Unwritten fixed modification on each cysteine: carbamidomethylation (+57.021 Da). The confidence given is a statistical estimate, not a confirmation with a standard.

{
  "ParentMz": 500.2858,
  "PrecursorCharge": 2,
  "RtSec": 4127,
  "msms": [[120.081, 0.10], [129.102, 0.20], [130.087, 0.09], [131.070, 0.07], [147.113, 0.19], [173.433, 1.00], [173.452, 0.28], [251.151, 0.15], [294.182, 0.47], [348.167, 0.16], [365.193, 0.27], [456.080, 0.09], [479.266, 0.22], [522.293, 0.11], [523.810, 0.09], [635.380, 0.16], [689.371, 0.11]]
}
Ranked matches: {"LNHLLDFK": "almost certain"}
Mods: none
Chemical formula: C47H74N12O12
Precursor error: +2.1 ppm
Backbone bonds with an ion: 4 of 7
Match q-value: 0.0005
From protein: X-linked retinitis pigmentosa GTPase regulator-interacting protein 1 (Rpgrip1, Q9EPQ2)
Taxon: Mus musculus
Order not fixed by the main ion series: L1-H3, L5-D6
Annotation:
immonium F 120.081
y1-H2O 129.102
y1-NH3 130.087
y1 147.113
internal-HL 251.151
y2 294.182
b3-NH3 348.167
b3 365.193
y4 522.293
y5 635.380
b6-NH3 689.371

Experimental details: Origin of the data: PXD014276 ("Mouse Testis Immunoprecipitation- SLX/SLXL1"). The biological material was derived from Mus musculus. The sample: material: testis lysate; treatment: SLX/SLXL1 antibody immunoprecipitation. Digest: trypsin. Ion dissociation was performed by HCD.